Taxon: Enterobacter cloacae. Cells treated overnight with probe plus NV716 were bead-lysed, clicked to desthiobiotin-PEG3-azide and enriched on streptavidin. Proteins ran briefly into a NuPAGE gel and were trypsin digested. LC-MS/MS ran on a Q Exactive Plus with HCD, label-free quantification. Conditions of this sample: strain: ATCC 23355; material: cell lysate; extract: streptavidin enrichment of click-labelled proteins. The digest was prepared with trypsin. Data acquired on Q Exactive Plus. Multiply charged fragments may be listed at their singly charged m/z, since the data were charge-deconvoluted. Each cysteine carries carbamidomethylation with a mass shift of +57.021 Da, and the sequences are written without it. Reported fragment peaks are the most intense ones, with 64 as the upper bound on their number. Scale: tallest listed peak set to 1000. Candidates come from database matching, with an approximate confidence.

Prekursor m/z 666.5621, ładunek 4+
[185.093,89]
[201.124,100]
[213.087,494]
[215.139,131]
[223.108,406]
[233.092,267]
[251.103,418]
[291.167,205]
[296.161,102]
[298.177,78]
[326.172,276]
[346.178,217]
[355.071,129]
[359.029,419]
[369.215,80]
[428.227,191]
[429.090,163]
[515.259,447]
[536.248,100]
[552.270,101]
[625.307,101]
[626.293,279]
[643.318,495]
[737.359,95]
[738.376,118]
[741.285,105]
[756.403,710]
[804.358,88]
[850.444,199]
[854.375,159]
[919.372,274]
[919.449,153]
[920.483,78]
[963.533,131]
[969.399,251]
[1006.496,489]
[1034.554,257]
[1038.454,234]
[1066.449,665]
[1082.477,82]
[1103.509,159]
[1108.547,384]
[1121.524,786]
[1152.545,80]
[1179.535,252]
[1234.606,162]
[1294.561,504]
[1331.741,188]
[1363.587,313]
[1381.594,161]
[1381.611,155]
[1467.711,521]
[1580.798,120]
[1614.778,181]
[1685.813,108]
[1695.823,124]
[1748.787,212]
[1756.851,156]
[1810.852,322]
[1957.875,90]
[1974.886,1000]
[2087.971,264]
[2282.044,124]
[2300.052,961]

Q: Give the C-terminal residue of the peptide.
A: K (lysine).

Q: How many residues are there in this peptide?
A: Length: 23 residues.

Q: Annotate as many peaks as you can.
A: 291.167 (y3 +SGK) | 428.227 (y4 +H) | 515.259 (y5 +S) | 643.318 (y6 +Q) | 756.403 (y7 +L) | 1006.496 (y9 +SY) | 1121.524 (y10 +D) | 1234.606 (y11 +I) | 1748.787 (y15) | 1974.886 (y17 +PE) | 2087.971 (y18 +L) | 2300.052 (y20 +PD) | 251.103 (b2 +YS) | 625.307 (y6-H2O) | 626.293 (y6-NH3) | 1103.509 (y10-H2O) | 1957.875 (y17-NH3) | 2282.044 (y20-H2O) | 233.092 (b2-H2O) | 346.178 (b3-H2O) | 223.108 (a2) | 185.093 (PD-CO internal) | 201.124 (SL internal) | 213.087 (PD internal) | 298.177 (SLP internal) | 326.172 (LPD internal) | 552.270 (PDLPE internal) | 741.285 (PEHDDF internal)

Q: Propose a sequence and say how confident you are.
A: YSLPDLPEHDDFIDSYLQSHSGK
Conf.: 0.99
Close rivals: none found